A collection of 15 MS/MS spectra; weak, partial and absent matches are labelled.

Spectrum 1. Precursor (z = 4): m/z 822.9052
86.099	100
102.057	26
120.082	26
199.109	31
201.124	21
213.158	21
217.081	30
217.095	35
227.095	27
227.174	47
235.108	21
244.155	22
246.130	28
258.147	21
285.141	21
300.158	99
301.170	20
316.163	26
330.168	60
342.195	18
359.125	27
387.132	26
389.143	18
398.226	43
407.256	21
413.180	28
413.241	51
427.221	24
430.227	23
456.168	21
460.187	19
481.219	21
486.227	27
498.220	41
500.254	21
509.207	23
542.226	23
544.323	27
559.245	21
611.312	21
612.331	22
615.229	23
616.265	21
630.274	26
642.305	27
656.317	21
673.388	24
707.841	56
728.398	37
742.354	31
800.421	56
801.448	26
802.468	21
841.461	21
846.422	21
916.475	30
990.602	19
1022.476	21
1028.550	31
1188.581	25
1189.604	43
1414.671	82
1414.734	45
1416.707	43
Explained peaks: 300.158 b3, 1414.671 y12, 330.168 internal SEL, 707.841 y12++, 413.241 b4, 742.354 y13-H2O++, 1028.550 y9, 544.323 y4, 120.082 immonium F, 387.132 internal PEC[+57.0215], 1188.581 y10, 427.221 internal ELSP, 258.147 internal LGS, 841.461 b8, 1022.476 y18++
Proposed peptide: ADIIVSELLGSFADNELSPEC[+57.0215]LDGAQHFLK 0.90
Mods: carbamidomethylation on C21 | Elemental formula: C145H226N36O49S | Theoretical neutral mass: 3287.6020 Da | Mass error: -3.1 ppm | Intensity explained: 30% | Bond coverage: 8 of 29 | Protein: Protein arginine N-methyltransferase 5 (PRMT5, O14744)

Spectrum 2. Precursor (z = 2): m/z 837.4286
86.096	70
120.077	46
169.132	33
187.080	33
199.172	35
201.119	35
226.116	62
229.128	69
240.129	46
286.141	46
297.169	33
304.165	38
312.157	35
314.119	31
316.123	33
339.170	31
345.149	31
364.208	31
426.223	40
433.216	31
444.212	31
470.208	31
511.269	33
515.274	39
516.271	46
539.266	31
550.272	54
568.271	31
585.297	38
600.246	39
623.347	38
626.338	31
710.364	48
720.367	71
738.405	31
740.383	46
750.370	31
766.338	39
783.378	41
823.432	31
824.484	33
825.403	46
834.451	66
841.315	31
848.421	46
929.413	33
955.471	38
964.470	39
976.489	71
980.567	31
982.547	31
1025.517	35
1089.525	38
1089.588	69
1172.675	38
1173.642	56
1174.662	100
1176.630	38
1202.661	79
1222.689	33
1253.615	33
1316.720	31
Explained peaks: 1202.661 y11, 720.367 y7, 976.489 y9, 86.096 immonium L/I, 1089.588 y10, 550.272 y5, 848.421 y8, 585.297 b6
Proposed peptide: DALDGLLQQVANMSAK 0.90
Mods: none | Elemental formula: C70H120N20O25S | Theoretical neutral mass: 1672.8454 Da | Mass error: -1.7 ppm | Intensity explained: 19% | Bond coverage: 6 of 15 | Protein: RNA polymerase II elongation factor ELL (ELL, P55199)

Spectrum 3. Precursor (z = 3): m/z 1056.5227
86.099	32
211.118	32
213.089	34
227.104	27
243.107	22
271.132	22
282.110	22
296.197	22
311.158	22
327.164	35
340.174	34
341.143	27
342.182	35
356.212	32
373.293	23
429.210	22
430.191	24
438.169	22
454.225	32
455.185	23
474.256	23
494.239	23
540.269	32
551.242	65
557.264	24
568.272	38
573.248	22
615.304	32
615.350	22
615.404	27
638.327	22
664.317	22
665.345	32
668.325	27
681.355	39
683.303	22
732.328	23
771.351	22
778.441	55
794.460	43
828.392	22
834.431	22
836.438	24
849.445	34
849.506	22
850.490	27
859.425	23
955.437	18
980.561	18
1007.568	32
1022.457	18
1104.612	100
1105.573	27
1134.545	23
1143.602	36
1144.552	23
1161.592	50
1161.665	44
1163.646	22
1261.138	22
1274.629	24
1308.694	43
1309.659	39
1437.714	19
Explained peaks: 1104.612 y11, 551.242 b5-NH3, 778.441 y7, 1308.694 y13, 681.355 b6, 568.272 b5, 1143.602 y12-H2O, 327.164 internal PGTA, 342.182 b3, 86.099 immonium L/I, 1007.568 y10, 341.143 internal NPE, 455.185 internal NNPE, 243.107 internal GNA, 664.317 b6-NH3, 834.431 b8-NH3, 1437.714 y14
Proposed peptide: INNPELLGQYMIDAGTEFGPGTAYGNALIK 0.90
Mods: none | Elemental formula: C142H219N35O45S | Theoretical neutral mass: 3166.5645 Da | Mass error: -5.8 ppm | Intensity explained: 34% | Bond coverage: 8 of 29 | Protein: Endophilin-B1 (SH3GLB1, Q9Y371)

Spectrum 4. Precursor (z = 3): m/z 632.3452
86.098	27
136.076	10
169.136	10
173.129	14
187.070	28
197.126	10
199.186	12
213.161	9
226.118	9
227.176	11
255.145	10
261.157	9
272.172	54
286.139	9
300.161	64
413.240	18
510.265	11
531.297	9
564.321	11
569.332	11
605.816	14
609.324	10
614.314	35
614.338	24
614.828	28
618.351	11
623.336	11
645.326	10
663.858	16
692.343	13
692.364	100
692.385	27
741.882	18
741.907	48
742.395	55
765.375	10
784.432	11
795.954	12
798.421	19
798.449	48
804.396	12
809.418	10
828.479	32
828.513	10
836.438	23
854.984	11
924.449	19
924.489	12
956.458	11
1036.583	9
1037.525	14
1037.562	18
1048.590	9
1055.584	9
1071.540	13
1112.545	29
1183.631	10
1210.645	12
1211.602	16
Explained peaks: 692.364 y13++, 300.161 b3, 272.172 y2, 798.449 y15++, 614.314 y11++, 1112.545 y10-H2O, 187.070 b2, 86.098 immonium L/I, 413.240 b4, 741.882 y14++, 663.858 y12++, 605.816 y11-NH3++, 854.984 y16++, 227.176 internal LL, 569.332 b6, 255.145 y2-NH3, 213.161 internal LV, 226.118 internal PAG
Proposed peptide: DALLVGVPAGSNPFREPR 0.90
Mods: none | Elemental formula: C84H135N25O25 | Theoretical neutral mass: 1894.0061 Da | Mass error: +4.0 ppm | Intensity explained: 45% | Bond coverage: 7 of 17 | Protein: Guanine nucleotide-binding protein G(I)/G(S)/G(O) subunit gamma-10 (GNG10, P50151)

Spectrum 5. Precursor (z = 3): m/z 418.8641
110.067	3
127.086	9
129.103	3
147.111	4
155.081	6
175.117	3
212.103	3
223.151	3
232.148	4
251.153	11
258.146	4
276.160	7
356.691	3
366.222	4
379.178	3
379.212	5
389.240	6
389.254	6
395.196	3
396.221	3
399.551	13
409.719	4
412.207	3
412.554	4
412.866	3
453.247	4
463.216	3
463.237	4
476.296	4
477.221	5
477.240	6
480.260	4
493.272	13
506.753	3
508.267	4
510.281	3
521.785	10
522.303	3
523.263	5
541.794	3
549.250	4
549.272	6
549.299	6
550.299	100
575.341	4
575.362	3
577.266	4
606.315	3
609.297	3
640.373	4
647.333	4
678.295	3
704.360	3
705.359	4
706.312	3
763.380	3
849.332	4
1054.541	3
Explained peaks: 251.153 b2, 276.160 y2, 549.272 y4, 389.240 y3, 849.332 b7-NH3, 577.266 b5, 258.146 y2-H2O, 463.237 b4, 147.111 y1, 129.103 y1-H2O, 706.312 b6, 412.866 precursor-H2O+++
Proposed peptide: HLPDNEC[+57.0215]IEK 0.99
Mods: carbamidomethylation on C7 | Elemental formula: C52H83N15O19S | Theoretical neutral mass: 1253.5710 Da | Mass error: -0.5 ppm | Intensity explained: 17% | Bond coverage: 7 of 9 | Protein: Arginine--tRNA ligase, cytoplasmic (RARS1, P54136)

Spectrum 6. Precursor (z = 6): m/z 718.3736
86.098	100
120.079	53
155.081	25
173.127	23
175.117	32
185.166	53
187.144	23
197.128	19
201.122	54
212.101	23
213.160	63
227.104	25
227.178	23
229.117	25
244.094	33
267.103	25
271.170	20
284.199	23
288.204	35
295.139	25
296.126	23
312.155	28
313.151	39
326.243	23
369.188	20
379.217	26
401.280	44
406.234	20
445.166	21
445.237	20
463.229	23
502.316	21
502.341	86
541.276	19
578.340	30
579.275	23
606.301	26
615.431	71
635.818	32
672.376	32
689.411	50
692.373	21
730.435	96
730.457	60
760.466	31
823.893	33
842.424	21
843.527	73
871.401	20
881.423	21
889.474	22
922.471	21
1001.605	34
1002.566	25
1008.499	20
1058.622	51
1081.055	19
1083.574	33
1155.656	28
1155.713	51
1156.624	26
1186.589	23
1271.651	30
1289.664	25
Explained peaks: 86.098 immonium L/I, 730.435 y6, 502.341 y4, 843.527 y7, 615.431 y5, 213.160 b2, 201.122 internal SL, 120.079 immonium F, 185.166 a2, 1058.622 y10, 401.280 y3, 313.151 internal PGGT, 288.204 y2, 1001.605 y9, 1083.574 b9, 244.094 internal DQ, 175.117 y1, 578.340 y11++, 1271.651 b22-H2O++, 1155.656 y11, 229.117 internal LD, 155.081 internal PG, 227.104 internal EP, 1186.589 b20++, 173.127 internal SL-CO, 212.101 internal PGG, 326.243 b3, 922.471 b15++, 445.166 internal FC[+57.0215]H
Proposed peptide: VLLALFC[+57.0215]HEPC[+57.0215]RPLHQLATDSTFSLDQPGGTLDLTLIR 0.90
Mods: carbamidomethylation on C7 and carbamidomethylation on C11 | Elemental formula: C191H306N52O57S2 | Theoretical neutral mass: 4304.2086 Da | Mass error: -2.5 ppm | Intensity explained: 58% | Bond coverage: 15 of 37 | Protein: Transcription intermediary factor 1-beta (TRIM28, Q13263)

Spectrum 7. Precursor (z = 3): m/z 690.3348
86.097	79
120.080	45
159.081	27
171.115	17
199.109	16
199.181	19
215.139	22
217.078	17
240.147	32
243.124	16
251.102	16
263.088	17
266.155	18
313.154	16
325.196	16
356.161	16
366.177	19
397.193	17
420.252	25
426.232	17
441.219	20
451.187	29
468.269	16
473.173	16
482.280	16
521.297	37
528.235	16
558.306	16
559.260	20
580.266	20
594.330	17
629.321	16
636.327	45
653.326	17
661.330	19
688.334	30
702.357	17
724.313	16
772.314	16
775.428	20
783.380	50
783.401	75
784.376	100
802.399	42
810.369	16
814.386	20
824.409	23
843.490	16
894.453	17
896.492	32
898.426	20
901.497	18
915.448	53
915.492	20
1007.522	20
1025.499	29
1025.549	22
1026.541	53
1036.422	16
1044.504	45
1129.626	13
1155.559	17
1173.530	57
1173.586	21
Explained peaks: 784.376 b7-H2O, 86.097 immonium L/I, 1173.530 b10, 915.448 b8, 783.380 y7, 120.080 immonium F, 1044.504 b9, 636.327 y6, 521.297 y5, 688.334 b6, 451.187 internal FDTS, 1025.499 y9, 420.252 y4, 1007.522 y9-H2O, 898.426 b8-NH3, 661.330 y17+++
Proposed peptide: SPVQFENLEEIFDTSVSK 0.90
Mods: none | Elemental formula: C92H141N21O33 | Theoretical neutral mass: 2068.0001 Da | Mass error: -8.4 ppm | Intensity explained: 40% | Bond coverage: 9 of 17 | Protein: Dystonin (DST, Q03001)

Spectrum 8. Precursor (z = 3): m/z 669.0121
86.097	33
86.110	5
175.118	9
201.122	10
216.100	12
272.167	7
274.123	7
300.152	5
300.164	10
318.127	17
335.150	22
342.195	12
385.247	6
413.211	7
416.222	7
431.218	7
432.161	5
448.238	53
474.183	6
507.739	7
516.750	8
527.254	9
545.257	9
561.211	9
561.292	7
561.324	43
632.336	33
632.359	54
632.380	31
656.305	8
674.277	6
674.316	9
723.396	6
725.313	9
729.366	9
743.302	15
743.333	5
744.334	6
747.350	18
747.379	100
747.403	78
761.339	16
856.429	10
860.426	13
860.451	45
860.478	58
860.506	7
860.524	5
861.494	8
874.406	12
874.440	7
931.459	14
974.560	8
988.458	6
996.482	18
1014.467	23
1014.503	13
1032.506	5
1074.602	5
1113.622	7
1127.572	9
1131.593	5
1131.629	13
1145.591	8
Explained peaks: 747.379 y6, 860.478 y7, 632.359 y5, 448.238 y3, 561.324 y4, 86.097 immonium L/I, 1014.467 b10-H2O, 335.150 y2, 318.127 y2-NH3, 761.339 b7, 931.459 b9, 1131.629 y10, 216.100 internal SQ, 874.406 b8, 201.122 b2, 175.118 y1, 545.257 b5, 527.254 b5-H2O, 729.366 y6-H2O, 1127.572 b11-H2O, 674.316 b6, 656.305 b6-H2O, 1145.591 b11, 274.123 internal IC[+57.0215], 431.218 y3-NH3, 1113.622 y10-H2O, 416.222 b4, 474.183 internal SQEE, 385.247 internal IGTL, 1074.602 y9, 743.333 b7-H2O, 1032.506 b10
Proposed peptide: LSSQEESIGTLLDAIIC[+57.0215]R 0.99
Mods: carbamidomethylation on C17 | Elemental formula: C84H145N23O31S | Theoretical neutral mass: 2004.0198 Da | Mass error: -2.6 ppm | Intensity explained: 58% | Bond coverage: 15 of 17 | Protein: EKC/KEOPS complex subunit TPRKB (TPRKB, Q9Y3C4)

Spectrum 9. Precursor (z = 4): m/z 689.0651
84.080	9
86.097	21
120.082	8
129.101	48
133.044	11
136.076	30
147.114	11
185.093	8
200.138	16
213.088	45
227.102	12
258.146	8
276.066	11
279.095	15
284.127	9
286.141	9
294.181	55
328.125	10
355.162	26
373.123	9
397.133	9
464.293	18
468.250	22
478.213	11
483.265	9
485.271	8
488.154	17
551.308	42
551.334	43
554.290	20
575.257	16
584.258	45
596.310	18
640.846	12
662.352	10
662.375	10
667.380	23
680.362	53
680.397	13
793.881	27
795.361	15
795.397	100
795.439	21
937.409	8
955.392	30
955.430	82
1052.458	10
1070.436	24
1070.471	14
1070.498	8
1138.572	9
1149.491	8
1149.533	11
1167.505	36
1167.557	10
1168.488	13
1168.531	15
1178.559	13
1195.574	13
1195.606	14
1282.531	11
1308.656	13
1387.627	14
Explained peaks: 795.397 y7, 955.430 y8, 294.181 y2, 680.362 y6, 129.101 y1-H2O, 213.088 internal DP, 584.258 y10++, 551.308 y5, 1167.505 y10, 136.076 immonium Y, 793.881 b15++, 355.162 internal PEGA, 1070.436 y9, 667.380 b7, 468.250 internal PEGAL, 795.439 b8, 86.097 immonium L/I, 554.290 b6, 464.293 y4, 596.310 internal PEGALQ, 575.257 y10-H2O++, 200.138 b2, 1195.574 b12, 1178.559 b12-NH3, 1308.656 b13, 227.102 internal PE, 147.114 y1, 133.044 immonium C(cam), 478.213 y8++, 276.066 internal DC[+57.0215], 1282.531 y11, 662.352 y6-H2O, 284.127 internal PEG, 483.265 b5, 84.080 immonium K-NH3, 286.141 internal DGL, 185.093 internal DP-CO, 937.409 y8-H2O, 120.082 immonium F, 258.146 internal SGL, 1149.491 y10-H2O
Proposed peptide: AKPEGALQNNDGLYDPDC[+57.0215]DESGLFK 0.99
Mods: carbamidomethylation on C18 | Elemental formula: C117H177N31O44S | Theoretical neutral mass: 2752.2286 Da | Mass error: +1.0 ppm | Intensity explained: 76% | Bond coverage: 17 of 24 | Protein: Epithelial cell adhesion molecule (EPCAM, P16422)

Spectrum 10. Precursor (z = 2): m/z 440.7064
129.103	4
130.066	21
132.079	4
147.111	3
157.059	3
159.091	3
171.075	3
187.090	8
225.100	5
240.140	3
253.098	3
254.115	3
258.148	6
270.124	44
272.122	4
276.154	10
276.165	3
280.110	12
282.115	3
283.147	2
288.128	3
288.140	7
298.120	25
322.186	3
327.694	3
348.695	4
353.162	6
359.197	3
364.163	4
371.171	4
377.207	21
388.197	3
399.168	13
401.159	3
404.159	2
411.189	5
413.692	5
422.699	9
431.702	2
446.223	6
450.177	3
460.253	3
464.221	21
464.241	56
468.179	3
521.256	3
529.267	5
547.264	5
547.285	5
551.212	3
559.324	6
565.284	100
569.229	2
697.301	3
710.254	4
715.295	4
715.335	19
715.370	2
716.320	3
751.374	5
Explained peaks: 565.284 y5, 464.241 y4, 298.120 b2-H2O, 377.207 y3, 399.168 b3-H2O, 276.154 y2, 288.140 a2, 258.148 y2-H2O, 446.223 y4-H2O, 547.264 y5-H2O, 751.374 y6, 129.103 y1-H2O, 159.091 immonium W, 147.111 y1, 359.197 y3-H2O, 431.702 precursor-H2O++, 283.147 y5++
Proposed peptide: EWTSTEK 0.99
Mods: none | Elemental formula: C38H57N9O15 | Theoretical neutral mass: 879.3974 Da | Mass error: +0.9 ppm | Intensity explained: 51% | Bond coverage: 6 of 6 | Protein: Developmental pluripotency-associated protein 4 (DPPA4, Q7L190)

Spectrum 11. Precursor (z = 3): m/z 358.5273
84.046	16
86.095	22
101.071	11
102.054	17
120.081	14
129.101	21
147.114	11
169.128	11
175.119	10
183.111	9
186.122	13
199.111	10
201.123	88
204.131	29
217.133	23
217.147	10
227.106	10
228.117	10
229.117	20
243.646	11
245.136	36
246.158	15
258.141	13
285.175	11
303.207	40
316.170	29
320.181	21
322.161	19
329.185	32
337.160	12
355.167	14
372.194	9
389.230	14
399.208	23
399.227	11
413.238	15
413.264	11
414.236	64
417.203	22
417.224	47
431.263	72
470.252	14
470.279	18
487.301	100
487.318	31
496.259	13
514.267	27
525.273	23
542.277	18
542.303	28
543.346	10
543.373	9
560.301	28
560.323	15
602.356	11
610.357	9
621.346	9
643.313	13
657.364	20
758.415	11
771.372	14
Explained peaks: 431.263 y4, 414.236 y4-NH3, 417.224 b4, 303.207 y3, 245.136 b2, 329.185 y6++, 204.131 y2, 316.170 b3, 542.303 y5-H2O, 560.301 y5, 514.267 b5, 217.133 a2, 399.208 b4-H2O, 86.095 immonium L/I, 320.181 y6-H2O++, 657.364 y6, 102.054 immonium E, 84.046 immonium E-H2O, 771.372 b7, 496.259 b5-H2O, 643.313 b6, 147.114 y1, 758.415 y7, 101.071 immonium Q, 227.106 internal PE, 199.111 internal TP
Proposed peptide: IMATPEQVGK 0.99
Mods: none | Elemental formula: C46H80N12O15S | Theoretical neutral mass: 1072.5587 Da | Mass error: +1.3 ppm | Intensity explained: 50% | Bond coverage: 8 of 9 | Protein: X-ray repair cross-complementing protein 6 (XRCC6, P12956)

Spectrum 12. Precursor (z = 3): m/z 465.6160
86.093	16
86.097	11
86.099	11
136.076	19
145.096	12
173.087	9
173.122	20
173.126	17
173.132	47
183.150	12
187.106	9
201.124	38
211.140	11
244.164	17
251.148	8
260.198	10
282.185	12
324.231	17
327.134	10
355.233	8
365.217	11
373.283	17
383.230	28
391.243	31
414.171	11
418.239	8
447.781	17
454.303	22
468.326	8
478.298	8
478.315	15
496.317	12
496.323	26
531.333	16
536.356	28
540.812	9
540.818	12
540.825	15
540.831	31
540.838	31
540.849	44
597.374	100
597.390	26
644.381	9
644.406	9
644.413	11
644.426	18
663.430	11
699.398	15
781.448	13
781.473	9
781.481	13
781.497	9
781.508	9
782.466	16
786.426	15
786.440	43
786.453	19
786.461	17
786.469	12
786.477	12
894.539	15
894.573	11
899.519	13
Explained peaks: 786.440 y6, 383.230 b4, 136.076 immonium Y, 373.283 y3, 699.398 y5, 899.519 y7, 496.317 b5, 145.096 a2, 86.097 immonium L/I, 365.217 b4-H2O, 260.198 y2, 355.233 a4, 478.298 b5-H2O
Proposed peptide: TAPLLLSYYLIK 0.99
Mods: none | Elemental formula: C69H111N13O17 | Theoretical neutral mass: 1393.8221 Da | Mass error: +2.9 ppm | Intensity explained: 18% | Bond coverage: 6 of 11 | Protein: Nuclear pore complex protein Nup160 (NUP160, Q12769)

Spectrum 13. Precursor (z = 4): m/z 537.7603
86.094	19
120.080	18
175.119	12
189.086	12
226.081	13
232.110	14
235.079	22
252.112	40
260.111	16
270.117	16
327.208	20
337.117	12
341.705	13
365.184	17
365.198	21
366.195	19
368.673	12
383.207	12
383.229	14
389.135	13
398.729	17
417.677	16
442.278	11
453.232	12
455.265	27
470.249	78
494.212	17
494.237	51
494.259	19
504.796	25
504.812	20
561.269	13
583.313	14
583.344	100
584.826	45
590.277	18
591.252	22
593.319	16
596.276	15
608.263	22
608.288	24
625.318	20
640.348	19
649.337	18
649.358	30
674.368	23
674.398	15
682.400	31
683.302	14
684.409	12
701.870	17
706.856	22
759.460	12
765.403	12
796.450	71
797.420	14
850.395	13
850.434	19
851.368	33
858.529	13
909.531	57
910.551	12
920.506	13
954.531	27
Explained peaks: 470.249 y4, 796.450 y7, 909.531 y8, 494.237 b4, 584.826 y10++, 252.112 b2, 851.368 b7, 682.400 y6, 455.265 y8++, 504.796 y9++, 608.288 b5, 591.252 b5-NH3, 235.079 b2-NH3, 706.856 y12++, 365.198 b3, 86.094 immonium L/I, 366.195 y3-NH3, 590.277 b5-H2O, 649.337 y11++, 398.729 y7++, 417.677 b7-NH3++, 341.705 y6++, 368.673 b6++, 383.207 y3, 175.119 y1
Proposed peptide: NHIENQDEC[+57.0215]VLNVISHAR 0.99
Mods: carbamidomethylation on C9 | Elemental formula: C88H142N30O31S | Theoretical neutral mass: 2147.0178 Da | Mass error: -2.7 ppm | Intensity explained: 51% | Bond coverage: 14 of 17 | Protein: Large ribosomal subunit protein mL37 (MRPL37, Q9BZE1)

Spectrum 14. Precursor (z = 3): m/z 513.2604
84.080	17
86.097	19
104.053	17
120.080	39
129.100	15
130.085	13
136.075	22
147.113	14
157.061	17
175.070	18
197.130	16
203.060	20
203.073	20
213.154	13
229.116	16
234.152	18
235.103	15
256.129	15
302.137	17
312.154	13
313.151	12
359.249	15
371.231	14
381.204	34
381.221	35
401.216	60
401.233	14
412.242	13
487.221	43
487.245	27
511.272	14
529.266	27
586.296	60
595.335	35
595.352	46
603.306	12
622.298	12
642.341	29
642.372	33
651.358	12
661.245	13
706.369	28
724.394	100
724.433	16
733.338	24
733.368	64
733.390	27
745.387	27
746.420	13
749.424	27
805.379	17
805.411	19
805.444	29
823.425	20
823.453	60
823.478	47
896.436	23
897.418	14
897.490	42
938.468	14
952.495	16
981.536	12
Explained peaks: 733.368 b6, 401.216 y3, 586.296 b5, 487.221 b4, 120.080 immonium F, 529.266 y4, 896.436 b7, 136.075 immonium Y, 86.097 immonium L/I, 805.411 y6, 952.495 y7, 511.272 y4-H2O
Proposed peptide: TRNDVFYLQPER 0.70

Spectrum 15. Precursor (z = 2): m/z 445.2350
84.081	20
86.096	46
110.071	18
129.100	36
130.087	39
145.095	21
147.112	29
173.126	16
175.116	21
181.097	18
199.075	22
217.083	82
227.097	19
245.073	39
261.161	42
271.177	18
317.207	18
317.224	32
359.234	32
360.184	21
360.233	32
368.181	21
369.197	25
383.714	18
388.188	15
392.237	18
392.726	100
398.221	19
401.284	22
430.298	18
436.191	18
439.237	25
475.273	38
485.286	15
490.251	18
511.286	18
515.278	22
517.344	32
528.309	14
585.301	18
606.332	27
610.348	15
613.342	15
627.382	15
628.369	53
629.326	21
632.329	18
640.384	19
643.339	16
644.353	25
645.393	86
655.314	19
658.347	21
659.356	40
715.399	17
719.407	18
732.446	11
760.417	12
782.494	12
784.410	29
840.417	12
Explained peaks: 645.393 y6, 217.083 a2, 628.369 y6-NH3, 86.096 immonium L/I, 130.087 y1-NH3, 245.073 b2, 129.100 y1-H2O, 317.224 y3, 517.344 y5, 147.112 y1, 84.081 immonium K-NH3, 430.298 y4, 627.382 y6-H2O
Proposed peptide: DEQSIGLK 0.80

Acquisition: The specimen is from Homo sapiens. Tryptic peptides from 4 µg cell lysate, injected onto 2 m monolithic silica C18 capillary column (100 µm i.d.), 8 h gradient at 500 nL/min, TripleTOF 5600. Proteolysis: trypsin. Analysis was carried out on TripleTOF 5600.